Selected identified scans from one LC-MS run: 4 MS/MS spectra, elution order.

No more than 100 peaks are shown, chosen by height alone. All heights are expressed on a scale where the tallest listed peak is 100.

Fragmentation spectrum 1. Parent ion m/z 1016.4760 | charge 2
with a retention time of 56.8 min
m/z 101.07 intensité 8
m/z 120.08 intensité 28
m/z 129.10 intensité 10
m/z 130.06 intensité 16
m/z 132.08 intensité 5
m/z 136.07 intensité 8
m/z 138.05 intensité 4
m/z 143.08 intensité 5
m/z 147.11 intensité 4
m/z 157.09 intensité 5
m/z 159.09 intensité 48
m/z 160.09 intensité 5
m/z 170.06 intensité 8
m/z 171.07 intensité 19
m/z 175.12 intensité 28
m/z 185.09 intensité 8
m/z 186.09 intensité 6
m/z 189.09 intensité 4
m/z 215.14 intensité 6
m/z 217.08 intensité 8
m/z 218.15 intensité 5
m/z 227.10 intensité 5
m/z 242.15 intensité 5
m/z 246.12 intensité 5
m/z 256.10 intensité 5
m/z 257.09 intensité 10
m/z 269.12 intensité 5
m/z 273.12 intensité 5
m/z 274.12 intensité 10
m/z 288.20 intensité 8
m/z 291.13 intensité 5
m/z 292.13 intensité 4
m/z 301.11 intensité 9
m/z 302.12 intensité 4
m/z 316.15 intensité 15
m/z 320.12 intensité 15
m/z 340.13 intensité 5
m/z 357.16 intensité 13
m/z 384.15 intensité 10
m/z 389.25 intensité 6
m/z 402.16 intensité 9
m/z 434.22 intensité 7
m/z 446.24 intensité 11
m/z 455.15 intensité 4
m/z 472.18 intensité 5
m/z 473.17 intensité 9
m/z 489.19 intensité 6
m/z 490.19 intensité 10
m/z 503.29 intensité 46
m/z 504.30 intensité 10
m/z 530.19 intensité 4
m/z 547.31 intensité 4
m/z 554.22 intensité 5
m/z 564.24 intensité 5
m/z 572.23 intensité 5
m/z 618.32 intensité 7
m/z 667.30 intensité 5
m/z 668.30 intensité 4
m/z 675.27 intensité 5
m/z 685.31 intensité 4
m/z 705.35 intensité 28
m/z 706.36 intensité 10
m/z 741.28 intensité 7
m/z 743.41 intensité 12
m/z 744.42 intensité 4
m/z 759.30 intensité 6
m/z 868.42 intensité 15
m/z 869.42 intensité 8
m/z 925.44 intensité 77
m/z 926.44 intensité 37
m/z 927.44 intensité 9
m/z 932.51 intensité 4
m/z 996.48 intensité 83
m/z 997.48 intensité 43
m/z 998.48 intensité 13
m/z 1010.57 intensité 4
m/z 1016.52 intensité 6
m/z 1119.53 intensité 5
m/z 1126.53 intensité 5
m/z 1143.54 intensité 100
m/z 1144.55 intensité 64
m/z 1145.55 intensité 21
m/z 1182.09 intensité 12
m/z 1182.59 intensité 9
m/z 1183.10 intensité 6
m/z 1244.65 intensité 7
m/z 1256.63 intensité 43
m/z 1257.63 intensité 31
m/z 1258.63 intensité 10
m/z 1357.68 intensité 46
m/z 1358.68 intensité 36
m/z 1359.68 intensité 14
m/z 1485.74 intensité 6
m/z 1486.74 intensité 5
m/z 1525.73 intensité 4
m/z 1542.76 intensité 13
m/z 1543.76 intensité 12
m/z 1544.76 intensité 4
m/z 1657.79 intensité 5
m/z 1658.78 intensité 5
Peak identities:
* 175.12 = y1 +R
* 288.20 = y2 +I
* 389.25 = y3 +T
* 503.29 = y4 +N
* 618.32 = y5 +D
* 705.35 = y6 +S
* 868.42 = y7 +Y
* 925.44 = y8 +G
* 996.48 = y9 +A
* 1143.54 = y10 +F
* 1256.63 = y11 +L
* 1357.68 = y12 +T
* 1485.74 = y13 +Q
* 1542.76 = y14 +G
* 1657.79 = y15 +D
* 274.12 = b2 +WS
* 490.19 = b4 +TD
* 675.27 = b6 +GQ
* 1126.53 = y10-NH3
* 1525.73 = y14-NH3
* 256.10 = b2-H2O
* 357.16 = b3-H2O
* 472.18 = b4-H2O
* 759.30 = b7-NH3
* 246.12 = a2
* 186.09 = int GQ
* 189.09 = int ST
* 215.14 = int TL
* 217.08 = int TD
* 292.13 = int AGY
* 301.11 = int DGQ
* 402.16 = int TDGQ
* 101.07 = imm(Q)
* 120.08 = imm(F)
* 136.07 = imm(Y)
* 159.09 = imm(W)
* 160.09 = imm(W) iso1
* 302.12 = int DGQ iso1
* 504.30 = y4 iso1
* 706.36 = y6 iso1
* 869.42 = y7 iso1
* 926.44 = y8 iso1
* 927.44 = y8 iso2
* 997.48 = y9 iso1
* 998.48 = y9 iso2
* 1144.55 = y10 iso1
* 1145.55 = y10 iso2
* 1257.63 = y11 iso1
* 1258.63 = y11 iso2
* 1358.68 = y12 iso1
* 1359.68 = y12 iso2
* 1486.74 = y13 iso1
* 1543.76 = y14 iso1
* 1544.76 = y14 iso2
Leading candidate: WSTDGQTLFAGYSDNTIR
P(correct): 99%
Also possible: none
Elemental formula: C89H130N24O31
Calculated mass: 2030.9334 Da
Stretches of unproven order: W1-S2

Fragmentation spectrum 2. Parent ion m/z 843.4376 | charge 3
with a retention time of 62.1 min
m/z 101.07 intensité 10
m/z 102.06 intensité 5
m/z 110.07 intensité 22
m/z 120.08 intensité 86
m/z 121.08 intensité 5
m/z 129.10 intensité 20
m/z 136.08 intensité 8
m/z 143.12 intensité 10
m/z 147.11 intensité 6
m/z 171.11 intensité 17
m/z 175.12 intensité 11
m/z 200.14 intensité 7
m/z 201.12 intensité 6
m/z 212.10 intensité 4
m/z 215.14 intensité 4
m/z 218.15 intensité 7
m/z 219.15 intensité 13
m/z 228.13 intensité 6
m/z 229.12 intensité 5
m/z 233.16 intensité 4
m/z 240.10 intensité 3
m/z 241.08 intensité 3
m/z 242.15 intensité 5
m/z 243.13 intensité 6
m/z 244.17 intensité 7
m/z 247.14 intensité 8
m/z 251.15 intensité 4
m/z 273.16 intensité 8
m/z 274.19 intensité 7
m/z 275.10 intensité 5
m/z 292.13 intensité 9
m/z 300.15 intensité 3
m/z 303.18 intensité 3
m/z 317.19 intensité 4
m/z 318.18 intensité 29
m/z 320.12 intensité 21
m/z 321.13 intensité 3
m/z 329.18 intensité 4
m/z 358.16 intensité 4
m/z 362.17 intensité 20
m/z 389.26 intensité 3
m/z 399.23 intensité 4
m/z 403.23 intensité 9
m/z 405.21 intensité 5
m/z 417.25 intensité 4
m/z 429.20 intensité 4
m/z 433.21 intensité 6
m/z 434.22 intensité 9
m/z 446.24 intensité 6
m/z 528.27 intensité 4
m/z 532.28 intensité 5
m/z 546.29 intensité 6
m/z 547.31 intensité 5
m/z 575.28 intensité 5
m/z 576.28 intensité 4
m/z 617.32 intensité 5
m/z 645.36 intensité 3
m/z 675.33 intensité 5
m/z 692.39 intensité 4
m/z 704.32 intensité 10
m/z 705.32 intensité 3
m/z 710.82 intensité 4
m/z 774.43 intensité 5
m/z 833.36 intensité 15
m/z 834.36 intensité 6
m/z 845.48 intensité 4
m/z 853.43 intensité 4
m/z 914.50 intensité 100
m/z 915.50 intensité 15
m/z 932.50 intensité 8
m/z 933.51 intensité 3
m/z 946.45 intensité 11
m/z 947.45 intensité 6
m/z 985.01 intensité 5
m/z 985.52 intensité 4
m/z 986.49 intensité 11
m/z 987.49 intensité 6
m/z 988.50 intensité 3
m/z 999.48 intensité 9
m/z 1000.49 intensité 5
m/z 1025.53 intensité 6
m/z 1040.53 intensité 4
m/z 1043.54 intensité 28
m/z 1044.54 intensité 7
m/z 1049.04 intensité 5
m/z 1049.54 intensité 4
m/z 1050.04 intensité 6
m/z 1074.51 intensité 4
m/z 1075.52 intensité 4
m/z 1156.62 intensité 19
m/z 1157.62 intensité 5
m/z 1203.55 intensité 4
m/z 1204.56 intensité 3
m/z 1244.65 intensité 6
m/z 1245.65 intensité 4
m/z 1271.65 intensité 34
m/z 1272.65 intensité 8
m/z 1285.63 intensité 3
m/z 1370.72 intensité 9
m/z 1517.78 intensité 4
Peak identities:
* 175.12 = y1 +R
* 317.19 = y3 +AA
* 446.24 = y4 +E
* 575.28 = y5 +E
* 704.32 = y6 +E
* 833.36 = y7 +E
* 946.45 = y8 +L
* 1074.51 = y9 +Q
* 1203.55 = y10 +E
* 129.10 = b2²⁺ +KK
* 101.07 = imm(Q)
* 102.06 = imm(E)
* 576.28 = y5 iso1
* 705.32 = y6 iso1
* 834.36 = y7 iso1
* 947.45 = y8 iso1
* 1075.52 = y9 iso1
* 1204.56 = y10 iso1
Leading candidate: KKLELNIQDLEEQLEEEEAAR via the M+1 peak
P(correct): 90%
Also possible: none
Elemental formula: C107H179N29O41
Calculated mass: 2526.2813 Da
Stretches of unproven order: L3-E11

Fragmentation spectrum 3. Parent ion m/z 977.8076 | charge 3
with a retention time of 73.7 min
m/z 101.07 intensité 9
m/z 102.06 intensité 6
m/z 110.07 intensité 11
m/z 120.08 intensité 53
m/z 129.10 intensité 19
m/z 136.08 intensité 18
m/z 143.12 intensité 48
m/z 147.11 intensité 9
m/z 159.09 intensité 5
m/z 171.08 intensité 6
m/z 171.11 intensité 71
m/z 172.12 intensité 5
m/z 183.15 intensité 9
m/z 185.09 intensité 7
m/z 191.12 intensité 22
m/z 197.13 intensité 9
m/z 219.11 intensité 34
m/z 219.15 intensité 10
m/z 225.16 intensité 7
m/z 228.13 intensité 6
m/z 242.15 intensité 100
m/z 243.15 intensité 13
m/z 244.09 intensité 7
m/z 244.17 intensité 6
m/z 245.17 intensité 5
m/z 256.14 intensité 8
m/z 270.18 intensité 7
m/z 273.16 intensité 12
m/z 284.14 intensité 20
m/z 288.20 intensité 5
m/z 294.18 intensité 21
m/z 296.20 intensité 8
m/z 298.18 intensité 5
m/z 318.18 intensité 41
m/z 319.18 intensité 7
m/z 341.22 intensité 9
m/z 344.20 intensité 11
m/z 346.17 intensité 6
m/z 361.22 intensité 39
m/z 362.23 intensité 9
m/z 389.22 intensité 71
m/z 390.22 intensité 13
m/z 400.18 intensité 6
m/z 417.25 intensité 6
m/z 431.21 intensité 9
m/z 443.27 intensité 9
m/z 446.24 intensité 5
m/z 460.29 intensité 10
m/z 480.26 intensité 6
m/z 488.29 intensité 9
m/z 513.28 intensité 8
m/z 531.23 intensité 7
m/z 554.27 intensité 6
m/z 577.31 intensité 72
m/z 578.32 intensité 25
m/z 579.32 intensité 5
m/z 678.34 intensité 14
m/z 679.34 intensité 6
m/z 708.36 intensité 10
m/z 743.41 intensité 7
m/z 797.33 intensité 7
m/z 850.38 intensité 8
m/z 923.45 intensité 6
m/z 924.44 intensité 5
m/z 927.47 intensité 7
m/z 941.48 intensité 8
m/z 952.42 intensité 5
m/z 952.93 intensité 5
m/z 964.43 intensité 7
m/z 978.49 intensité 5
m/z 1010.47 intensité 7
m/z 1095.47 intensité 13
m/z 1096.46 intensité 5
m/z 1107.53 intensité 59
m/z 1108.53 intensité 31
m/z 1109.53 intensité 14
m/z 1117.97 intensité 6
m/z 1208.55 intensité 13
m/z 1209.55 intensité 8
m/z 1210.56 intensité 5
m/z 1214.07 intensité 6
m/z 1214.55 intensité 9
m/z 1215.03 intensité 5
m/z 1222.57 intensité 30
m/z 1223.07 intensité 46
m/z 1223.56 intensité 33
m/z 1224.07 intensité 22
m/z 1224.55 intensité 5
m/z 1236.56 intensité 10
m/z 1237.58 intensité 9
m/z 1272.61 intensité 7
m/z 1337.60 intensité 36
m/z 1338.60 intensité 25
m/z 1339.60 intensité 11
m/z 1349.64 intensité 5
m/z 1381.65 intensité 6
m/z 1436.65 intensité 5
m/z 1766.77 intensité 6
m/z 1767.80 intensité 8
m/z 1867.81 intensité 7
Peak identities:
* 147.11 = y1 +K
* 294.18 = y2 +F
* 480.26 = y3 +W
* 577.31 = y4 +P
* 708.36 = y5 +M
* 923.45 = y7 +TN
* 1010.47 = y8 +S
* 1107.53 = y9 +P
* 554.27 = y9²⁺
* 1236.56 = y10 +E
* 1349.64 = y11 +L
* 1766.77 = y15
* 952.42 = y16²⁺ +H
* 1222.57 = y21²⁺
* 171.11 = b2 +AV
* 242.15 = b3 +A
* 389.22 = b4 +F
* 488.29 = b5 +V
* 129.10 = y1-H2O
* 1214.07 = y21-NH3²⁺
* 143.12 = a2
* 361.22 = a4
* 460.29 = a5
* 185.09 = int PS
* 191.12 = int AF-CO
* 197.13 = int VP
* 219.11 = int AF
* 256.14 = int PW-CO
* 284.14 = int PW
* 298.18 = int PIS
* 318.18 = int VAF
* 344.20 = int FVP
* 400.18 = int PSTN
* 417.25 = int VAFV
* 431.21 = int PWF
* 531.23 = int PSTNM
* 678.34 = int PISGWH
* 102.06 = imm(E)
* 110.07 = imm(H)
* 120.08 = imm(F)
* 159.09 = imm(W)
* 172.12 = b2 iso1
* 243.15 = b3 iso1
* 319.18 = int VAF iso1
* 362.23 = a4 iso1
* 390.22 = b4 iso1
* 578.32 = y4 iso1
* 579.32 = y4 iso2
* 679.34 = int PISGWH iso1
* 952.93 = y16²⁺ iso1
* 1108.53 = y9 iso1
* 1109.53 = y9 iso2
* 1223.07 = y21²⁺ iso1
* 1223.56 = y21²⁺ iso2
* 1224.07 = y21²⁺ iso3
Leading candidate: AVAFVPISGWHGDNMLEPSTNMPWFK
P(correct): 99%
Also possible: none
Elemental formula: C136H195N33O36S2
Calculated mass: 2930.3884 Da
Stretches of unproven order: A1-V2, P6-W10, G12-M15, T20-N21

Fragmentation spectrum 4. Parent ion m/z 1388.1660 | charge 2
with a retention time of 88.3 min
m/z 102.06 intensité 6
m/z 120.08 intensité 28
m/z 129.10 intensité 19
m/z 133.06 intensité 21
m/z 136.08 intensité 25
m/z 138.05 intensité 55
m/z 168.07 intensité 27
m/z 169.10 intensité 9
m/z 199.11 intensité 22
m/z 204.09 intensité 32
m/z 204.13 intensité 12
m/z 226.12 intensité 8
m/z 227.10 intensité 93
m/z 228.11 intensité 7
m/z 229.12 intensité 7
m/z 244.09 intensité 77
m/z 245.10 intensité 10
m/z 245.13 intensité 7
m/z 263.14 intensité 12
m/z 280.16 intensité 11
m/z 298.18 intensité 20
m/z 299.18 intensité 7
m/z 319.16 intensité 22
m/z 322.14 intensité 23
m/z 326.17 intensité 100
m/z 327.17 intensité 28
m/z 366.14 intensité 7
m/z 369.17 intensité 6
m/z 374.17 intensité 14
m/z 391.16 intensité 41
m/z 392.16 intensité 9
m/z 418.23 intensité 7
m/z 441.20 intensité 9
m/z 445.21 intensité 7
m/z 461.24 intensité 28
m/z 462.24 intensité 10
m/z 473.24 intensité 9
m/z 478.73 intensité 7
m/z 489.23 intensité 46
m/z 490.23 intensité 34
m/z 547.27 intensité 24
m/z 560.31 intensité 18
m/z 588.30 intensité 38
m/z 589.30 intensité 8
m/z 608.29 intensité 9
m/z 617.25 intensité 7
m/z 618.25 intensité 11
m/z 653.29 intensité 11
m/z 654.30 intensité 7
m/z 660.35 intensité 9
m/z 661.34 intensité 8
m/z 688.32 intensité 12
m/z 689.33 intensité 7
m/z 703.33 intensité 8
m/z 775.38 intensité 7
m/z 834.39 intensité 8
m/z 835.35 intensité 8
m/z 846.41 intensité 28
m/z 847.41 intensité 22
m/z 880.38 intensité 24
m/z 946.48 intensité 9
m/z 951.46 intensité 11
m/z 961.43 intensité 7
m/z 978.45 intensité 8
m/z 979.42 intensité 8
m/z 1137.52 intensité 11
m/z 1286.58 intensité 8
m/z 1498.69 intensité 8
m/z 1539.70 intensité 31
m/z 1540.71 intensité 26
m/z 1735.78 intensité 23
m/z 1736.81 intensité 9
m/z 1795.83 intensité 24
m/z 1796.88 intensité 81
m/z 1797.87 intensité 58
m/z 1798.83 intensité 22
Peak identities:
* 204.13 = y2 +GK
* 319.16 = y3 +D
* 418.23 = y4 +V
* 547.27 = y5 +E
* 660.35 = y6 +I
* 775.38 = y7 +D
* 846.41 = y8 +A
* 1796.88 = y16
* 244.09 = b2 +DQ
* 391.16 = b3 +F
* 617.25 = b5 +PE
* 978.45 = b8 +VYV
* 129.10 = y1-H2O
* 961.43 = b8-NH3
* 280.16 = int VPT-H2O
* 298.18 = int VPT
* 326.17 = int PEV
* 374.17 = int FPE
* 461.24 = int YVPT
* 473.24 = int FPEV
* 489.23 = int PEVY
* 588.30 = int PEVYV
* 102.06 = imm(E)
* 120.08 = imm(F)
* 136.08 = imm(Y)
* 245.10 = b2 iso1
* 299.18 = int VPT iso1
* 327.17 = int PEV iso1
* 392.16 = b3 iso1
* 462.24 = int YVPT iso1
* 589.30 = int PEVYV iso1
* 618.25 = b5 iso1
* 847.41 = y8 iso1
* 1797.87 = y16 iso1
Leading candidate: DQFPEVYVPTVFEN(+0.98)YVADIEVDGK via the M+1 peak
P(correct): 90%
Also possible: none
Elemental formula: C128H184N26O43
Calculated mass: 2773.3011 Da
Stretches of unproven order: D1-Q2, P4-E5, V6-V8, P9-V16, G23-K24

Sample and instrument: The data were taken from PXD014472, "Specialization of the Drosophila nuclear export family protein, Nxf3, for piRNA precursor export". Organism: Drosophila melanogaster. Sample conditions: strain: w1118; material: ovary; genotype: wild type (control); time: 3-5 days old; treatment: Nxf3 immunoprecipitation; extract: anti-Nxf3 immunoprecipitate, on-bead trypsin digest. The sample was digested using trypsin. The peptide ions were fragmented by HCD; the mass spectrometer was Q Exactive HF.